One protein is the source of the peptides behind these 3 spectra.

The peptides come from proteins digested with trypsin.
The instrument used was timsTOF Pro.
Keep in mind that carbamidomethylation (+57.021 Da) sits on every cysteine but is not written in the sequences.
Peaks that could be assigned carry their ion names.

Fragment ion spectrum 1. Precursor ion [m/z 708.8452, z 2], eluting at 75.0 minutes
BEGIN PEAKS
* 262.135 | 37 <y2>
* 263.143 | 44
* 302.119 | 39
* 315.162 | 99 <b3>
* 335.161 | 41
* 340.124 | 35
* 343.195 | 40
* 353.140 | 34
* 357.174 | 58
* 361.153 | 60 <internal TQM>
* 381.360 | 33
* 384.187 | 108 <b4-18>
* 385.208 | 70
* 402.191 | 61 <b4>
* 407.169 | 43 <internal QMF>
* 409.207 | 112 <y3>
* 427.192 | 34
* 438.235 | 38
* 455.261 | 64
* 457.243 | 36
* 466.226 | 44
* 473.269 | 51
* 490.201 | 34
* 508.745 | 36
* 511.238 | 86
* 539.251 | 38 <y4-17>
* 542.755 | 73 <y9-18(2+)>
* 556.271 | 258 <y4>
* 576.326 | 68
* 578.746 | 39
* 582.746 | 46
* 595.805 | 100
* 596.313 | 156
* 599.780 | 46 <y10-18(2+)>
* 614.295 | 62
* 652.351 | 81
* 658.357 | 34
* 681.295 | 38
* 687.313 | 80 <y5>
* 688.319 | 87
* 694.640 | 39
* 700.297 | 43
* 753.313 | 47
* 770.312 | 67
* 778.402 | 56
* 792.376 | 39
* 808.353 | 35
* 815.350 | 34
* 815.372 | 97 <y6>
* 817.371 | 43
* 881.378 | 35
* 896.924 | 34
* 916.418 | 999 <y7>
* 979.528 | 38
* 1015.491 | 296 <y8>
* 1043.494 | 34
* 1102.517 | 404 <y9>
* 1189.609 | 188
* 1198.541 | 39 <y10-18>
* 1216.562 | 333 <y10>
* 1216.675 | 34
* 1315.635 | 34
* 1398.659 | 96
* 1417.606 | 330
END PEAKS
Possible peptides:
#1 SLNSVTQMFFDK: very strong, 99%

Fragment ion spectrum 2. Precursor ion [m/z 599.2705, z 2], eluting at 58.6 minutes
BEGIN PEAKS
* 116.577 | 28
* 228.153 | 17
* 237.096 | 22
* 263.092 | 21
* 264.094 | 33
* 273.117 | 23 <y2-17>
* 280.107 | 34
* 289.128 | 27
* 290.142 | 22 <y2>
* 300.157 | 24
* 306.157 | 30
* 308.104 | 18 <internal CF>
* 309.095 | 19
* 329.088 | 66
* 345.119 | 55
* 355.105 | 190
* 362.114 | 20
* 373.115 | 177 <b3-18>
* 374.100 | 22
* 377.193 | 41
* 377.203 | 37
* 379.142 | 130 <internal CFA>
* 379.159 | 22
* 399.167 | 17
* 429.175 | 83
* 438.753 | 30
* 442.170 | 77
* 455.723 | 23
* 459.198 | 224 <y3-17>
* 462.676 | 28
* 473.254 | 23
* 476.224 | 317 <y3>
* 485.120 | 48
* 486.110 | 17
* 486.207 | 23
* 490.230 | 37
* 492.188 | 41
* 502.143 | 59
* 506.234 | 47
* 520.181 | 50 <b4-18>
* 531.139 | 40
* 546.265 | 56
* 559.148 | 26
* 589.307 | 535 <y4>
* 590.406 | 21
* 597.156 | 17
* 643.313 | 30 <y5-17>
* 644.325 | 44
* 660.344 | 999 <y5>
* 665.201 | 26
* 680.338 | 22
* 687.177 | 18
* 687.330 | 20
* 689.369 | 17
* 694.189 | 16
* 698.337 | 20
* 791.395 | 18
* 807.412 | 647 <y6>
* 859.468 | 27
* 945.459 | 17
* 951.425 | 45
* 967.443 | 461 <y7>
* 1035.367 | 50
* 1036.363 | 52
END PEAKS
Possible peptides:
#1 ETCFAIWDR: very strong, 99%

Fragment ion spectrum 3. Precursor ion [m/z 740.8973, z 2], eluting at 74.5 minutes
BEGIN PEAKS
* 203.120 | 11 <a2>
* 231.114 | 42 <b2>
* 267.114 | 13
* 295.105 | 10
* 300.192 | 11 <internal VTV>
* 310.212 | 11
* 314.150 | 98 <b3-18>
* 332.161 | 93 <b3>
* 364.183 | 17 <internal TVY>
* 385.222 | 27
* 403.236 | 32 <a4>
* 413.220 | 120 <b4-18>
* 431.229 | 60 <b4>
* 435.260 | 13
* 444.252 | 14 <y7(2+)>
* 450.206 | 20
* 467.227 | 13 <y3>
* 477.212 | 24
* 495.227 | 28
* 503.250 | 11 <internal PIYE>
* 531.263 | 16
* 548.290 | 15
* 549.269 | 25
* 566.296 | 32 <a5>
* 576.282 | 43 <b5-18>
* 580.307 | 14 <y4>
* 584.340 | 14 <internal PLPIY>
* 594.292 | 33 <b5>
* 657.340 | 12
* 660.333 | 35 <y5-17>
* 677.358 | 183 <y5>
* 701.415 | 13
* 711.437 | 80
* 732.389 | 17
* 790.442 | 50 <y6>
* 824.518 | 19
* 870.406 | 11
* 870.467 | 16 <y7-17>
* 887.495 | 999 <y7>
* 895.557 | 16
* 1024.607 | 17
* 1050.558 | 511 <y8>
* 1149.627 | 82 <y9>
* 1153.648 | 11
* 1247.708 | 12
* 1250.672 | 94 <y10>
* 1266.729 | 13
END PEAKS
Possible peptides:
#1 MVTVYPLPIYER: very strong, 99%

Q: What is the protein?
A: Uncharacterized protein si:ch211-288g17.4 (si:ch211-288g17.4, A0A6P6LUS9, Carassius auratus).

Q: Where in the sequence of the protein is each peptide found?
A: MVTVYPLPIYER (202-213), ETCFAIWDR (291-299), SLNSVTQMFFDK (348-359).

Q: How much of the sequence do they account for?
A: A total of 33 of 402 residues (8%).